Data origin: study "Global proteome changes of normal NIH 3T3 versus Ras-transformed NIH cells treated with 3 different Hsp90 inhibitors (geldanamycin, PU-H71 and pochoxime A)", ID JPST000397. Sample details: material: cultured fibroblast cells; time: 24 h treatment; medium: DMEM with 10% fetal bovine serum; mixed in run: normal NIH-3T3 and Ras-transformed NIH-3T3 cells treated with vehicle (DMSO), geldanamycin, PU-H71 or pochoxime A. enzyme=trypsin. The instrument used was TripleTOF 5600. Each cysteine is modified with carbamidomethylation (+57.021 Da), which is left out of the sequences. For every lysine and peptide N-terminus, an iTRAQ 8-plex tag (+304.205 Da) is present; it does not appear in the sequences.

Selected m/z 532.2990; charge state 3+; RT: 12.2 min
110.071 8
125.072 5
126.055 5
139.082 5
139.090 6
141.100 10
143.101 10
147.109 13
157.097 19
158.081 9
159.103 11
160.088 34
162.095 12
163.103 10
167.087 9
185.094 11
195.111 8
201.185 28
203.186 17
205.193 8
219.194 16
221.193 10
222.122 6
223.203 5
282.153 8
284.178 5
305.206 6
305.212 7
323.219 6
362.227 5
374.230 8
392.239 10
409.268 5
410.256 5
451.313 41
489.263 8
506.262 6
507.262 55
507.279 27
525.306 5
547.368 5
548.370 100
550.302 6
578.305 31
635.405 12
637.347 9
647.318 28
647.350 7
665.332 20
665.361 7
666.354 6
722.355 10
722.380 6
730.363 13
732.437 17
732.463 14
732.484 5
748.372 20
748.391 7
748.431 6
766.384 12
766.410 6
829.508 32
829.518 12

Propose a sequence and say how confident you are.
SDASTPPSPK - very high, 99%

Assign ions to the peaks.
- y1, 451.313
- y2, 548.370
- y3, 635.405
- y4, 732.463
- y5, 829.508
- b1, 392.239
- b2, 507.279
- b3, 578.305
- b4, 665.332
- b5, 766.384
- b2-H2O, 489.263
- b4-H2O, 647.318
- b5-H2O, 748.372
- a4, 637.347
- int PP, 195.111
- intact tag, 305.212